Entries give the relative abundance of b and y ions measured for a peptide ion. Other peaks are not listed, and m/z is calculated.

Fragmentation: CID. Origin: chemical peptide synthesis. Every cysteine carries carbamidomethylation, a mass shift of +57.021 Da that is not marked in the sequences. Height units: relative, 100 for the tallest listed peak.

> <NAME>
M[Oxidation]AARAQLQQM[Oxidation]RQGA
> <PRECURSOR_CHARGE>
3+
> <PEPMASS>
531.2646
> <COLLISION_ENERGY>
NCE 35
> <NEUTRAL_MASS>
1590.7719
       m/z     I(rel)        Ion
================================
   219.080         18        b2+
   290.117          8        b3+
   323.160         15       b6++
   353.669         18       y6++
   379.703         48       b7++
   417.698         38       y7++
   431.236         40        y4+
   443.732         92       b8++
   446.218         15        b4+
   474.240         38       y8++
   507.761         80       b9++
   517.255         20        b5+
   573.788          5      y10++
   578.271         43        y5+
   581.279         35      b10++
   645.314         30        b6+
   651.838         18      y11++
   659.329         40      b11++
   687.357        100      y12++
   706.330         83        y6+
   722.875         18      y13++
   723.359         58      b12++
   751.869         22      b13++
   758.398         32        b7+
   834.389         30        y7+
   886.456         12        b8+
   947.473          8        y8+
$$$$

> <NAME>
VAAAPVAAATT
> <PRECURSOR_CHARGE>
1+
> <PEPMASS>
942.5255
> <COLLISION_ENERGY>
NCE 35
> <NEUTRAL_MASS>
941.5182
       m/z     I(rel)        Ion
================================
   313.187          2        b4+
   410.240         15        b5+
   434.225          1        y5+
   509.308         22        b6+
   580.345         34        b7+
   630.346         46        y7+
   651.382         62        b8+
   701.383         18        y8+
   722.420        100        b9+
   772.420          8        y9+
   823.467         86       b10+
   843.457          2       y10+
$$$$

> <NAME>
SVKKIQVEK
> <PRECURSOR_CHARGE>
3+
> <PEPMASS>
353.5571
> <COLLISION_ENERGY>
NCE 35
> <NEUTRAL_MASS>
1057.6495
       m/z     I(rel)        Ion
================================
   147.113          8        y1+
   187.108          9        b2+
   276.155          7        y2+
   278.694          2       b5++
   308.687          4       y5++
   315.203          2        b3+
   372.734          5       y6++
   375.224          5        y3+
   392.258          3       b7++
   436.782        100       y7++
   443.298          9        b4+
   456.779         15       b8++
   486.316          7       y8++
   503.282          2        y4+
   616.366          4        y5+
   744.461          6        y6+
$$$$

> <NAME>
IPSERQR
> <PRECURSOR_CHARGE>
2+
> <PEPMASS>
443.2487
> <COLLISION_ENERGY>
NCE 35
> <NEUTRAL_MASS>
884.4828
       m/z     I(rel)        Ion
================================
   175.119         10        y1+
   211.144          4        b2+
   294.664          3       y4++
   298.176          1        b3+
   303.178         10        y2+
   338.180         14       y5++
   386.707        100       y6++
   427.219         14        b4+
   459.279         15        y3+
   583.320          5        b5+
   588.321          2        y4+
   675.353          6        y5+
   711.378          7        b6+
   772.406          4        y6+
$$$$

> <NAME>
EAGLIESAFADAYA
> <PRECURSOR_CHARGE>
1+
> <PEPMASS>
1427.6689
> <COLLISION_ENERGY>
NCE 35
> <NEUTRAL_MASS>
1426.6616
       m/z     I(rel)        Ion
================================
   613.319          2        b6+
   657.288          2        y6+
   728.325          2        y7+
   771.388          8        b8+
   815.357          2        y8+
   918.457          6        b9+
   944.400          4        y9+
   989.494         12       b10+
  1104.521         21       b11+
  1175.558         53       b12+
  1227.589          2       y12+
  1338.621        100       b13+
$$$$

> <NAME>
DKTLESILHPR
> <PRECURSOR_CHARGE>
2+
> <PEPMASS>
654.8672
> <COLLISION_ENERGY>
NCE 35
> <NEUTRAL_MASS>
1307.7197
       m/z     I(rel)        Ion
================================
   244.129         13        b2+
   272.172         76        y2+
   294.155          2       b5++
   345.177         12        b3+
   361.719          1       y6++
   409.231         90        y3+
   426.240         12       y7++
   450.755          4       b8++
   458.261         12        b4+
   482.782          8       y8++
   519.285          5       b9++
   522.315         60        y4+
   533.306         35       y9++
   567.811          3      b10++
   587.304         27        b5+
   597.354        100      y10++
   635.399         28        y5+
   674.336          7        b6+
   722.431         85        y6+
   787.420         25        b7+
   851.473         77        y7+
   900.504         46        b8+
   964.557         67        y8+
  1037.563         92        b9+
  1065.605         57        y9+
  1134.615          8       b10+
$$$$

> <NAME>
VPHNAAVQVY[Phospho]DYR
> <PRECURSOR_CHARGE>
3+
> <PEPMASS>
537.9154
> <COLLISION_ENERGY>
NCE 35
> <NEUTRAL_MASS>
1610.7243
       m/z     I(rel)        Ion
================================
   169.595          2       y2++
   175.119          7        y1+
   197.128          2        b2+
   227.108          4       y3++
   260.137          4       b5++
   295.656         10       b6++
   334.187          3        b3+
   338.182         45        y2+
   345.190         13       b7++
   348.623          5       y4++
   398.157         76       y5++
   409.219         89       b8++
   448.230          4        b4+
   453.209         76        y3+
   458.754         68       b9++
   462.187         86       y6++
   511.721         39       y7++
   519.267         70        b5+
   547.239          5       y8++
   580.268          9      b10++
   590.305         38        b6+
   637.782         53      b11++
   639.779          5      y10++
   689.373         80        b7+
   696.239        100        y4+
   708.309          7      y11++
   719.314         11      b12++
   756.835          6      y12++
   795.307         74        y5+
   817.432         51        b8+
   916.500          2        b9+
   923.366          4        y6+
$$$$